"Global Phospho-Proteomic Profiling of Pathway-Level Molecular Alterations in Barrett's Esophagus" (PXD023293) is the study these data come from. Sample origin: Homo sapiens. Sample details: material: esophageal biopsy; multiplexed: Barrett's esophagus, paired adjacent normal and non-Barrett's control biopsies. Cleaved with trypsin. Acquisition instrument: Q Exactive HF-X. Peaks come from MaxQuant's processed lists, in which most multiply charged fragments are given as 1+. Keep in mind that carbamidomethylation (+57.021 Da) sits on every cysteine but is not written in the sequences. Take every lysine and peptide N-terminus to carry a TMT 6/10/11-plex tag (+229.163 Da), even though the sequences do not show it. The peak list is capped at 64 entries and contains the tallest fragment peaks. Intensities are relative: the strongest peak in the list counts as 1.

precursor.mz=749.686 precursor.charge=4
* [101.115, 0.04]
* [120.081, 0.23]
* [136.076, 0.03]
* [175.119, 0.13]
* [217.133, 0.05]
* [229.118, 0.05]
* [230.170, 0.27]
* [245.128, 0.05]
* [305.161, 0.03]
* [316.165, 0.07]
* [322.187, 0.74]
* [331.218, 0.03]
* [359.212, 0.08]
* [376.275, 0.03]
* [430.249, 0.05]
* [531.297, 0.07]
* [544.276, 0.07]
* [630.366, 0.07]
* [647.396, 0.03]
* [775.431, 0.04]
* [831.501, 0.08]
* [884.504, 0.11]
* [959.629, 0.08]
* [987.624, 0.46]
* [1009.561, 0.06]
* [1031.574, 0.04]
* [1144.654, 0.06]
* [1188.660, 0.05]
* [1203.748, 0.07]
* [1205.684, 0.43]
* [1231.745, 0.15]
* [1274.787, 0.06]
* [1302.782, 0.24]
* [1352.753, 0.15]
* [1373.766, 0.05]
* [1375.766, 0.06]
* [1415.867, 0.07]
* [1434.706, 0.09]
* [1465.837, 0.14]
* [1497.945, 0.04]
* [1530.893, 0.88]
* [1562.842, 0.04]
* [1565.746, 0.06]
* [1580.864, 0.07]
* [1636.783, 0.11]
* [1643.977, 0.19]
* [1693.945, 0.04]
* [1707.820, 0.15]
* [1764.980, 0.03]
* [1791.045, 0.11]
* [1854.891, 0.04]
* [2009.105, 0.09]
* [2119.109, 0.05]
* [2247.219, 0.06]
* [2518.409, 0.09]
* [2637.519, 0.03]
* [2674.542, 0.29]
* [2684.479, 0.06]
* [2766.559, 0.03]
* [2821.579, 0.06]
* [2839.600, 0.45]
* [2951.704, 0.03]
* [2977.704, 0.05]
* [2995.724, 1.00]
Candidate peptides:
1. EATVKPFAIDIFPVTNKDFR, probability 99%
Modifications: only the fixed ones | Bonds covered: 14 of 19 | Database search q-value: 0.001 | Protein: Inactive C-alpha-formylglycine-generating enzyme 2 (SUMF2, Q8NBJ7) | Protein positions: 56-75 | Taxon: Homo sapiens
Peaks accounted for:
* [101.115, 0.04] ?
* [120.081, 0.23] Imm-F
* [136.076, 0.03] ?
* [175.119, 0.13] y1
* [217.133, 0.05] int PF-CO
* [229.118, 0.05] int ID
* [230.170, 0.27] whole tag
* [245.128, 0.05] int PF
* [305.161, 0.03] y2-NH3
* [316.165, 0.07] int PFA
* [322.187, 0.74] y2
* [331.218, 0.03] a1
* [359.212, 0.08] b1
* [376.275, 0.03] ?
* [430.249, 0.05] b2
* [531.297, 0.07] b3
* [544.276, 0.07] int PFAID
* [630.366, 0.07] b4
* [647.396, 0.03] ?
* [775.431, 0.04] ?
* [831.501, 0.08] ?
* [884.504, 0.11] int PVTNKD
* [959.629, 0.08] a5
* [987.624, 0.46] b5
* [1009.561, 0.06] y6
* [1031.574, 0.04] ?
* [1144.654, 0.06] ?
* [1188.660, 0.05] y8-NH3
* [1203.748, 0.07] a7
* [1205.684, 0.43] y8
* [1231.745, 0.15] b7
* [1274.787, 0.06] a8
* [1302.782, 0.24] b8
* [1352.753, 0.15] y9
* [1373.766, 0.05] ?
* [1375.766, 0.06] ?
* [1415.867, 0.07] b9
* [1434.706, 0.09] ?
* [1465.837, 0.14] y10
* [1497.945, 0.04] ?
* [1530.893, 0.88] b10
* [1562.842, 0.04] y11-H2O
* [1565.746, 0.06] ?
* [1580.864, 0.07] y11
* [1636.783, 0.11] ?
* [1643.977, 0.19] b11
* [1693.945, 0.04] y12
* [1707.820, 0.15] ?
* [1764.980, 0.03] y13
* [1791.045, 0.11] b12
* [1854.891, 0.04] ?
* [2009.105, 0.09] y15
* [2119.109, 0.05] ?
* [2247.219, 0.06] ?
* [2518.409, 0.09] ?
* [2637.519, 0.03] y19
* [2674.542, 0.29] b18
* [2684.479, 0.06] ?
* [2766.559, 0.03] ?
* [2821.579, 0.06] ?
* [2839.600, 0.45] ?
* [2951.704, 0.03] ?
* [2977.704, 0.05] ?
* [2995.724, 1.00] precursor